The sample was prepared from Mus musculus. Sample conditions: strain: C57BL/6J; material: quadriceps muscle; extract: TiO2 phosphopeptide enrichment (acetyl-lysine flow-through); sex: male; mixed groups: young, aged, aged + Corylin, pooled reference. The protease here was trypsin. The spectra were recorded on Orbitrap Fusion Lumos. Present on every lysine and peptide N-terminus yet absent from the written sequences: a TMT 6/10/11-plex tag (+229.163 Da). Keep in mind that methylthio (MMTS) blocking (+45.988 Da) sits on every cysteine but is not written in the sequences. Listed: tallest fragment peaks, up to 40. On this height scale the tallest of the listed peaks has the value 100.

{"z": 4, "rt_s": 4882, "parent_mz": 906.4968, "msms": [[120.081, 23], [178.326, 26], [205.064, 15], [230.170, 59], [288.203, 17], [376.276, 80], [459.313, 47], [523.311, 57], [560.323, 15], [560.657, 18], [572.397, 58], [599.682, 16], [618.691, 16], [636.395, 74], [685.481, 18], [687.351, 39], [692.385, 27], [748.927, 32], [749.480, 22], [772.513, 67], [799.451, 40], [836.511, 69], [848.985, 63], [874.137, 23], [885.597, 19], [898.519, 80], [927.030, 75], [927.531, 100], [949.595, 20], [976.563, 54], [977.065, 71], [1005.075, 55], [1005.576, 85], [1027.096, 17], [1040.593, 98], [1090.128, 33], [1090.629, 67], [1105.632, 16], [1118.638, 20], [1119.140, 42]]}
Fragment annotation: 376.276 is y1 +K | 523.311 is y2 +M(+15.99) | 636.395 is y3 +L | 749.480 is y4 +I | 836.511 is y5 +S | 949.595 is y6 +I | 687.351 is b4 | 692.385 is b8++ | 748.927 is b9++ +I | 799.451 is b10++ +T | 848.985 is b11++ +V | 898.519 is b12++ +V | 927.030 is b13++ +G | 976.563 is b14++ +V | 1005.075 is b15++ +G | 1040.593 is b16++ +A | 1090.128 is b17++ +V | 1118.638 is b18++ +G | 459.313 is y2-CH4SO | 572.397 is y3-CH4SO | 685.481 is y4-CH4SO | 772.513 is y5-CH4SO | 885.597 is y6-CH4SO | 1105.632 is y8-CH4SO | 205.064 is internal-GM(+15.99) | 230.170 is tag ion | 927.531 is b13++ M+1 | 977.065 is b14++ M+1 | 1005.576 is b15++ M+1 | 1090.629 is b17++ M+1 | 1119.140 is b18++ M+1
Potential peptides:
  EEQAPQNKITVVGVGAVGM(+15.99)ACAISILM(+15.99)K, probability 0.99
Mods: oxidation on M19 and oxidation on M27
Chemical formula: C148[13C]12H275N36[15N]3O46S4
Share of listed intensity explained: 90%
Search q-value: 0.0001
Protein: L-lactate dehydrogenase A chain (Ldha, P06151)
Species: Mus musculus
Neutral mass: 3621.958 Da
Residues whose order the peaks leave open: E1-A4, P5-K8, M19-A22